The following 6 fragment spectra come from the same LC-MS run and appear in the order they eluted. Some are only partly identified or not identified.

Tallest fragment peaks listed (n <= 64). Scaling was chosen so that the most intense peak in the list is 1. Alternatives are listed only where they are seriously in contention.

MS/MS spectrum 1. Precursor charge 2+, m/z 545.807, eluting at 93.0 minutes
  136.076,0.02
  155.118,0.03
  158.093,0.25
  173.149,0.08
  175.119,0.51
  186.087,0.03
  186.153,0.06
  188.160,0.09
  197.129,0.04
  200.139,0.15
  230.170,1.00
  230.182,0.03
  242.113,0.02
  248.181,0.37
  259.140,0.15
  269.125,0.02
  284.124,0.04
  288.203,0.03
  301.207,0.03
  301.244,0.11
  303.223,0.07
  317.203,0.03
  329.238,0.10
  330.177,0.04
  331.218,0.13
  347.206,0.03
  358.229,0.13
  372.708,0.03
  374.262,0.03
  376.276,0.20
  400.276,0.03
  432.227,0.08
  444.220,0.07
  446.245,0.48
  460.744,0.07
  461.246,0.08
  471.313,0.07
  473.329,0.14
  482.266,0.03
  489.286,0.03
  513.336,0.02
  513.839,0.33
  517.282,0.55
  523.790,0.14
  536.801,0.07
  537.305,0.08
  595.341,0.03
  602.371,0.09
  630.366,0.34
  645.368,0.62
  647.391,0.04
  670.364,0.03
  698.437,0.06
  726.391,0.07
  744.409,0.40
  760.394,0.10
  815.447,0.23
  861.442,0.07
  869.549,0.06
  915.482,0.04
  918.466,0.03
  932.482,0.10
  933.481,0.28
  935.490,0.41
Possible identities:
#1 [TMT6plex]-TDALNATR (prob. 99%)
Matched intensity: 58%
Fragment ions: [(175.119, "y1"), (347.206, "y3"), (461.246, "y4"), (645.368, "y6"), (760.394, "y7"), (331.218, "b1"), (446.245, "b2"), (517.282, "b3"), (630.366, "b4"), (744.409, "b5"), (815.447, "b6"), (158.093, "y1-NH3"), (259.140, "y2-NH3"), (330.177, "y3-NH3"), (444.220, "y4-NH3"), (303.223, "a1"), (489.286, "a3"), (602.371, "a4"), (536.801, "precursor-H2O++"), (186.087, "int(NA)"), (230.170, "whole tag"), (537.305, "precursor-H2O++ isotope")]

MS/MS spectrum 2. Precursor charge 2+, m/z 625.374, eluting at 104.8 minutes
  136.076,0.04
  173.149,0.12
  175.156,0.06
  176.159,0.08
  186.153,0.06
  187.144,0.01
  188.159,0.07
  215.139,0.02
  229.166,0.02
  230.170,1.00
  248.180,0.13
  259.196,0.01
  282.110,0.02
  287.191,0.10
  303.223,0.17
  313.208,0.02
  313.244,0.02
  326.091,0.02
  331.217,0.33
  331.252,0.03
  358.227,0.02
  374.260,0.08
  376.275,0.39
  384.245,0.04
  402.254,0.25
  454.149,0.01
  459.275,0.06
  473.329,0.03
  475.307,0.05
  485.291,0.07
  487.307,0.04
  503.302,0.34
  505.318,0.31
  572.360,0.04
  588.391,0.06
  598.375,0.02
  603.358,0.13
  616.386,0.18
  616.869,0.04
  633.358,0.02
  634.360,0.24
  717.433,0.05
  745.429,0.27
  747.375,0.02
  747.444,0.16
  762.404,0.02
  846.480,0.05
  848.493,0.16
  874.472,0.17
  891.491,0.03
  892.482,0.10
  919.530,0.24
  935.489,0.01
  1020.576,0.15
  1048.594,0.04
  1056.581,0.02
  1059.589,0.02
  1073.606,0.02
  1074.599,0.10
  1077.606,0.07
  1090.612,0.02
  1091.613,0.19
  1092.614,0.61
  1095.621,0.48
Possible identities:
#1 [TMT6plex]-TATLEEK[TMT6plex] (prob. 99%)
Matched intensity: 61%
Fragment ions: [(376.275, "y1"), (505.318, "y2"), (634.360, "y3"), (747.444, "y4"), (848.493, "y5"), (919.530, "y6"), (331.217, "b1"), (402.254, "b2"), (503.302, "b3"), (616.386, "b4"), (745.429, "b5"), (874.472, "b6"), (487.307, "y2-H2O"), (384.245, "b2-H2O"), (485.291, "b3-H2O"), (598.375, "b4-H2O"), (303.223, "a1"), (374.260, "a2"), (475.307, "a3"), (588.391, "a4"), (717.433, "a5"), (846.480, "a6"), (187.144, "int(TL-CO)"), (215.139, "int(TL)"), (230.170, "whole tag")]

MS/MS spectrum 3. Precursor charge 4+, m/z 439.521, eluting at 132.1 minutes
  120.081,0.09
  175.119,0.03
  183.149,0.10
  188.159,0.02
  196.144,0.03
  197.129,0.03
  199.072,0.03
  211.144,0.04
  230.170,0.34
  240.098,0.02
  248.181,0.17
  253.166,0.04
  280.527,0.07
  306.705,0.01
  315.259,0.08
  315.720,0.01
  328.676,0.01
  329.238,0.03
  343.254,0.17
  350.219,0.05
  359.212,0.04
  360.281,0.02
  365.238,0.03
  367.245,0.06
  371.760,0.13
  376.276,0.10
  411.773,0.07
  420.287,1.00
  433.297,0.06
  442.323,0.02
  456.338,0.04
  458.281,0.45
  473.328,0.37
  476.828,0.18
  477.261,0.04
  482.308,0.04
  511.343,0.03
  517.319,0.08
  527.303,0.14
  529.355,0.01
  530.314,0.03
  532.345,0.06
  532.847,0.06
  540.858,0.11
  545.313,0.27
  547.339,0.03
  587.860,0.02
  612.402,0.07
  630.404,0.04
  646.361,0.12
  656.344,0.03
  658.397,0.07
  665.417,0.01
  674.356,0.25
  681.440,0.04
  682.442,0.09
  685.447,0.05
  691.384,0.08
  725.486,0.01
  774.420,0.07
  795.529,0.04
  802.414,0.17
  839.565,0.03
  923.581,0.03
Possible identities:
#1 [TMT6plex]-LDSEQLPLRPK[TMT6plex] isolated at M+1 (prob. 99%)
Matched intensity: 76%
Fragment ions: [(376.276, "y1"), (473.328, "y2"), (371.760, "y4++"), (839.565, "y5"), (420.287, "y5++"), (280.527, "y5+++"), (476.828, "y6++"), (540.858, "y7++"), (343.254, "b1"), (458.281, "b2"), (545.313, "b3"), (674.356, "b4"), (802.414, "b5"), (612.402, "y3-NH3"), (306.705, "y3-NH3++"), (725.486, "y4-NH3"), (411.773, "y5-NH3++"), (532.345, "y7-NH3++"), (527.303, "b3-H2O"), (656.344, "b4-H2O"), (315.259, "a1"), (517.319, "a3"), (646.361, "a4"), (774.420, "a5"), (183.149, "int(LP-CO)"), (211.144, "int(LP)"), (367.245, "int(PLR)"), (230.170, "whole tag"), (532.847, "y7-NH3++ isotope")]

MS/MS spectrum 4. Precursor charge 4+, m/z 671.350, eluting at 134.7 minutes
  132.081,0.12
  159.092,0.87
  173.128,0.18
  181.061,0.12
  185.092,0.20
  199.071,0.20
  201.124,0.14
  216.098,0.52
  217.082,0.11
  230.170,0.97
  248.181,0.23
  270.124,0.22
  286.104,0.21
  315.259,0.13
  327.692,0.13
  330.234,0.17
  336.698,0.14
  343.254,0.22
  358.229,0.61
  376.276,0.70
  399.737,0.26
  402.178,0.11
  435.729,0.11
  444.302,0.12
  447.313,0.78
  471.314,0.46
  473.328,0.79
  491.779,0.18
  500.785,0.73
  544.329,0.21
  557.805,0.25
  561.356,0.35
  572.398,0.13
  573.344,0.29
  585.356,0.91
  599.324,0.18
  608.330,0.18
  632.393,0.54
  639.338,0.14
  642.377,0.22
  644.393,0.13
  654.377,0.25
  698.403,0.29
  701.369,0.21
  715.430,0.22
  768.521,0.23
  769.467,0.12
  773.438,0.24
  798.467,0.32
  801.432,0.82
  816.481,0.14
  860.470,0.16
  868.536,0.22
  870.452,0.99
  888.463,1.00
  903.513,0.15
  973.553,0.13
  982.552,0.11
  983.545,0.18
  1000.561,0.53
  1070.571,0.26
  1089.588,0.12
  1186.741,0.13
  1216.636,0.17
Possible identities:
#1 [TMT6plex]-QLNSESLSQWTNPSTM[Oxidation]ANAK[TMT6plex] isolated at M+1 (prob. 70%)
#2 [TMT6plex]-QLNSESLSQW[Oxidation]TNPSTMANAK[TMT6plex] isolated at M+1 (prob. 10%)
#3 [TMT6plex]-QLNSESLSQWTNP[Oxidation]STMANAK[TMT6plex] isolated at M+1 (prob. 5%)
The fragments leave the site open.
Fragment ions (best match): [(376.276, "y1"), (447.313, "y2"), (561.356, "y3"), (632.393, "y4"), (358.229, "b1"), (471.314, "b2"), (585.356, "b3"), (801.432, "b5"), (888.463, "b6"), (1216.636, "b9"), (544.329, "y3-NH3"), (715.430, "y5-CH4SO"), (816.481, "y6-CH4SO"), (903.513, "y7-CH4SO"), (1000.561, "y8-CH4SO"), (654.377, "b4-H2O"), (870.452, "b6-H2O"), (983.545, "b7-H2O"), (1070.571, "b8-H2O"), (330.234, "a1"), (773.438, "a5"), (860.470, "a6"), (173.128, "int(SL-CO)"), (185.092, "int(PS)"), (199.071, "int(SE-H2O)"), (201.124, "int(SL)"), (216.098, "int(SQ)"), (217.082, "int(SE)"), (402.178, "int(SQW)"), (159.092, "W immonium"), (230.170, "whole tag")]

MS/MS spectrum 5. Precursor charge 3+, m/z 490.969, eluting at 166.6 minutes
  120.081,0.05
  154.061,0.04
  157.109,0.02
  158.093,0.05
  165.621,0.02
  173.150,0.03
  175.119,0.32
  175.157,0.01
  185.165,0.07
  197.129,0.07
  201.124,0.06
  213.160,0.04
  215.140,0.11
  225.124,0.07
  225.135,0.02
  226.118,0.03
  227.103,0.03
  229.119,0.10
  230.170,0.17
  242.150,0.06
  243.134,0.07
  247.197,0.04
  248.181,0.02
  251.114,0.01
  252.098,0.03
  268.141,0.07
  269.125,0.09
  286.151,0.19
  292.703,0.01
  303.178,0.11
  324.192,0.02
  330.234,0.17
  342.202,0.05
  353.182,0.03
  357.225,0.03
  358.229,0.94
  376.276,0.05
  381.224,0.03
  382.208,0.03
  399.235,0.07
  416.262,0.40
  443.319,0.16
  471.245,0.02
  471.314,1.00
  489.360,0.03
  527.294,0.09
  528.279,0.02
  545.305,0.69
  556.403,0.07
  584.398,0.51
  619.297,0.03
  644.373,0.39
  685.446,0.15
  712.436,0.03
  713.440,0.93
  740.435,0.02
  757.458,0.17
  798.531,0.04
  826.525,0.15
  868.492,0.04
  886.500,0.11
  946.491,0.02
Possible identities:
#1 [TMT6plex]-QLLELVELQR isolated at M+1 (prob. 99%)
Matched intensity: 90%
Fragment ions: [(175.119, "y1"), (303.178, "y2"), (416.262, "y3"), (545.305, "y4"), (644.373, "y5"), (757.458, "y6"), (886.500, "y7"), (358.229, "b1"), (471.314, "b2"), (584.398, "b3"), (713.440, "b4"), (826.525, "b5"), (157.109, "y1-H2O"), (158.093, "y1-NH3"), (286.151, "y2-NH3"), (399.235, "y3-NH3"), (527.294, "y4-H2O"), (528.279, "y4-NH3"), (740.435, "y6-NH3"), (868.492, "y7-H2O"), (330.234, "a1"), (443.319, "a2"), (556.403, "a3"), (685.446, "a4"), (798.531, "a5"), (185.165, "int(LV-CO)"), (201.124, "int(VE-CO)"), (213.160, "int(LV)"), (215.140, "int(LE-CO)"), (225.124, "int(LE-H2O)"), (229.119, "int(VE)"), (242.150, "int(LQ)"), (243.134, "int(LE)"), (324.192, "int(ELV-H2O)"), (342.202, "int(ELV)"), (471.245, "int(ELVE)"), (230.170, "whole tag")]

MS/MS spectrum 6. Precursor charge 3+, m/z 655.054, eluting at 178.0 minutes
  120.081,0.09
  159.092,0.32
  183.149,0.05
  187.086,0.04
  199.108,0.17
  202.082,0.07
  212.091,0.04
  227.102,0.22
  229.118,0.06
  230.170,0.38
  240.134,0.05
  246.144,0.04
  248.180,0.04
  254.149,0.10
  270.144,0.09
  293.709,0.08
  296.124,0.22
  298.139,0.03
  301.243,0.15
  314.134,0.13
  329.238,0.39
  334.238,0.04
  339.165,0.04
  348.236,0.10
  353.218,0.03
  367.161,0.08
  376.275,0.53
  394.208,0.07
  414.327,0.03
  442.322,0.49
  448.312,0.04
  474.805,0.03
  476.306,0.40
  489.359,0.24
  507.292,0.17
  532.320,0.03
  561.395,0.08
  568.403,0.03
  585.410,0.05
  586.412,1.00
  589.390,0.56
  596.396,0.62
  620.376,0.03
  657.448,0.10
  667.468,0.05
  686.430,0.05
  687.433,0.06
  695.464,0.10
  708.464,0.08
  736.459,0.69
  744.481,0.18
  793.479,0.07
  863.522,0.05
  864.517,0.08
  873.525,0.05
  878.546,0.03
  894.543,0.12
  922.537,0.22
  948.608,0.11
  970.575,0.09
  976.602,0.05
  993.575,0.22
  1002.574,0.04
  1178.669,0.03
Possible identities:
#1 [TMT6plex]-VFIFWAPESAPLK[TMT6plex] (prob. 99%)
Matched intensity: 69%
Fragment ions: [(376.275, "y1"), (489.359, "y2"), (586.412, "y3"), (293.709, "y3++"), (657.448, "y4"), (744.481, "y5"), (873.525, "y6"), (970.575, "y7"), (329.238, "b1"), (476.306, "b2"), (589.390, "b3"), (736.459, "b4"), (922.537, "b5"), (993.575, "b6"), (568.403, "y3-H2O"), (301.243, "a1"), (448.312, "a2"), (561.395, "a3"), (708.464, "a4"), (894.543, "a5"), (199.108, "int(PE-CO)"), (227.102, "int(PE)"), (296.124, "int(PES-H2O)"), (298.139, "int(APE)"), (314.134, "int(PES)"), (120.081, "F immonium"), (159.092, "W immonium"), (230.170, "whole tag")]

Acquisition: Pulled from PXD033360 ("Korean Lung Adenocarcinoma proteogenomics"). The sample was obtained from Homo sapiens. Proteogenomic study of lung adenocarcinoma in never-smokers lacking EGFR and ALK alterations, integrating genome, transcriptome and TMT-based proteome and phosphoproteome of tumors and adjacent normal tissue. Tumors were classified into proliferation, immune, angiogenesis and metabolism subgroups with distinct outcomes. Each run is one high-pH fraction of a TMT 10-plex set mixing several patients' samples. Protein cleavage by trypsin. The instrument in this experiment was Q Exactive; ions were fragmented by HCD.